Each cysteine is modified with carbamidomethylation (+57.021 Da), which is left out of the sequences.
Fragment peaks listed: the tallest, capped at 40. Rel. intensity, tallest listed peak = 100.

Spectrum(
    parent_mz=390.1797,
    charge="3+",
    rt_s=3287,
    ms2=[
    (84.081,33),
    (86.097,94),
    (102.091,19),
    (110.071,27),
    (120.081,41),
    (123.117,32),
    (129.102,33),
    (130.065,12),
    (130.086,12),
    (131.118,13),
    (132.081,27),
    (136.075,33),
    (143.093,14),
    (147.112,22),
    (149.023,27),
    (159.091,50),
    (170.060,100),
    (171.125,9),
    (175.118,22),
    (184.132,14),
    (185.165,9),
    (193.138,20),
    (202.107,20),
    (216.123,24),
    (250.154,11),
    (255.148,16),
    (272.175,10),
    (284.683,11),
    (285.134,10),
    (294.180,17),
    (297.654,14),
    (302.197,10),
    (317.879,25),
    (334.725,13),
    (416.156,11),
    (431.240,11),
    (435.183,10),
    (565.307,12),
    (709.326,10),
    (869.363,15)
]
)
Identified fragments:
- 147.112: y1 +K
- 294.180: y2 +F
- 431.240: y3 +H
- 216.123: y3(2+)
- 297.654: y4(2+) +Y
- 709.326: y5 +D
- 869.363: y6 +C
- 435.183: y6(2+)
- 129.102: y1-H2O
- 130.086: y1-NH3
- 272.175: a2
- 285.134: int. HF
- 416.156: int. DYH
- 84.081: imm(K-NH3)
- 86.097: imm(L/I)
- 110.071: imm(H)
- 120.081: imm(F)
- 136.075: imm(Y)
- 159.091: imm(W)
Proposed sequence: WLCDYHFK
Reliability: 99%
Other candidates: nothing close
Precursor error: +0.1 ppm | Explained intensity: 52% | Backbone bonds with an ion: 6 of 7 | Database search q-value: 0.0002 | Neutral mass: 1167.517 Da | Residues the ladder does not order: W1-L2

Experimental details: Proteolytic enzyme: trypsin. How were the spectra acquired? On Q Exactive HF-X, using HCD.